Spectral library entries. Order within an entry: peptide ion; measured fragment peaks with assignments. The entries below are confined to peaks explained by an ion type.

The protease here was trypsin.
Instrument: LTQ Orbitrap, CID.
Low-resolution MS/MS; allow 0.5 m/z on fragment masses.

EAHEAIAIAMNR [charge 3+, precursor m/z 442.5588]
(246.16 18%) = y4++
(289.19 13%) = y2+
(302.71 33%) = y5++
(352.84 9%) = b7-H2O++
(361.71 11%) = b7++
(418.21 57%) = b8++
(420.29 100%) = y3+
(421.43 3%) = y3+ isotope
(453.74 31%) = b9++
(491.32 98%) = y4+
(604.46 16%) = y5+
(651.40 9%) = b6+
(704.44 14%) = b7-H2O+
(722.42 52%) = b7+
(835.50 15%) = b8+
Reliability: 99%

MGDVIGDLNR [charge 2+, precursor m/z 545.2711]
(175.13 12%) = y1+
(272.17 23%) = y2-NH3+
(304.20 12%) = b3+
(375.34 20%) = a4+
(402.48 12%) = y3+
(403.19 15%) = b4+
(516.30 42%) = b5+
(536.21 44%) = precursor-H2O++
(574.42 100%) = y5+
(687.60 57%) = y6+
Reliability: 99%

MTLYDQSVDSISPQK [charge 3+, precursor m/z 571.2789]
(372.40 31%) = y3+
(378.96 7%) = y7-H2O++
(387.80 11%) = y7++
(428.34 7%) = y8-H2O++
(437.42 7%) = y8++
(459.36 100%) = y4+
(460.67 50%) = b8-H2O++
(469.73 29%) = b8++
(509.30 8%) = b4+
(527.11 13%) = b9++
(544.72 7%) = y10++
(561.71 24%) = b10-H2O++
(618.27 58%) = b11-H2O++
(627.24 35%) = b11++
(659.47 16%) = y6+
(670.80 29%) = b12++
(731.40 18%) = y13-H2O++
(740.53 12%) = y13++
(752.38 13%) = b6+
(774.46 79%) = y7+
(783.26 13%) = b14++
(791.14 7%) = y14++
(821.37 19%) = b7-H2O+
(839.31 16%) = b7+
(938.41 19%) = b8+
Reliability: 99%

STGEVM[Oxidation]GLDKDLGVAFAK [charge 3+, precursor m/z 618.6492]
(365.28 2%) = y3+
(436.40 4%) = y4+
(474.89 2%) = y9++
(532.65 3%) = y10++
(535.37 5%) = y5+
(575.49 11%) = b11++ or y6-NH3+
(592.48 28%) = y6+
(593.44 7%) = y6+ isotope
(632.14 11%) = b12++
(691.15 8%) = y13++
(705.58 5%) = y7+
(710.15 6%) = b14++
(740.71 13%) = y14++
(745.64 4%) = b15++
(805.20 6%) = y15++
(820.54 3%) = y8+
(833.79 100%) = y16++
(1149.64 2%) = b11+
Reliability: 99%

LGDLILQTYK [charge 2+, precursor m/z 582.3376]
(286.16 13%) = b3+
(310.30 7%) = y2+
(371.24 14%) = a4+
(381.19 2%) = b4-H2O+
(399.19 17%) = b4+
(411.30 22%) = y3+
(484.34 16%) = a5+
(494.26 9%) = b5-H2O+
(497.39 2%) = y8++
(512.26 41%) = b5+
(539.34 37%) = y4+
(540.34 3%) = y4+ isotope
(573.39 32%) = precursor-H2O++
(607.34 3%) = b6-H2O+
(625.37 19%) = b6+
(626.49 2%) = b6+ isotope
(652.46 100%) = y5+
(653.42 10%) = y5+ isotope
(753.44 14%) = b7+
(765.53 46%) = y6+
(766.55 5%) = y6+ isotope
(836.54 3%) = b8-H2O+
(854.40 5%) = b8+
(878.53 10%) = y7+
(993.58 10%) = y8+
(999.57 4%) = b9-H2O+
(1017.47 7%) = b9+
(1050.58 5%) = y9+
Reliability: 99%